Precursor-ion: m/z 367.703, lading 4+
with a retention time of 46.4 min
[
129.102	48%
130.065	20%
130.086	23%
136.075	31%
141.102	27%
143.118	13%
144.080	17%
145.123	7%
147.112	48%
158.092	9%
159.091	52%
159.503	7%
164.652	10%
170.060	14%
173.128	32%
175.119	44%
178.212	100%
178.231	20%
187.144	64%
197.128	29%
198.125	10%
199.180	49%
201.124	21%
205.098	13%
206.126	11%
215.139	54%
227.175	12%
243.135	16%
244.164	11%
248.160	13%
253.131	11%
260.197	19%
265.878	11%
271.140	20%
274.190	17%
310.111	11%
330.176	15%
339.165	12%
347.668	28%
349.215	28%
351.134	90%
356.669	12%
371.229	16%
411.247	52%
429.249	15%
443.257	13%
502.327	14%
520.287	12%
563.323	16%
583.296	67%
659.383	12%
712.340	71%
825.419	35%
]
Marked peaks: y1 = 175.12, y2 = 274.19, y3 = 411.25, y3^2 = 206.13, y5 = 583.30, y6 = 712.34, y6^2 = 356.67, y7 = 825.42, y9^2 = 520.29, b2 = 330.18, b3 = 429.25, b7^2 = 443.26, y1-NH3 = 158.09, y6-H2O^2 = 347.67
Putative IDs: {"SK[GG]VTLLEGDHVR": 0.99}
Backbone bonds with an ion: 8 of 11; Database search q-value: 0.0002; From protein: Cold shock domain-containing protein E1 (CSDE1, O75534); Order not fixed by the main ion series: S1-K2, T4-L5, G8-D9

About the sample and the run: The biological source of the sample is Homo sapiens. Recorded for this sample: strain: HEK293T; material: cells; genotype: mysterin wild type overexpression; extract: K-ε-GG ubiquitin remnant peptide enrichment. Proteins were subjected to digestion with trypsin. Run on Orbitrap Fusion Lumos, fragmented with HCD.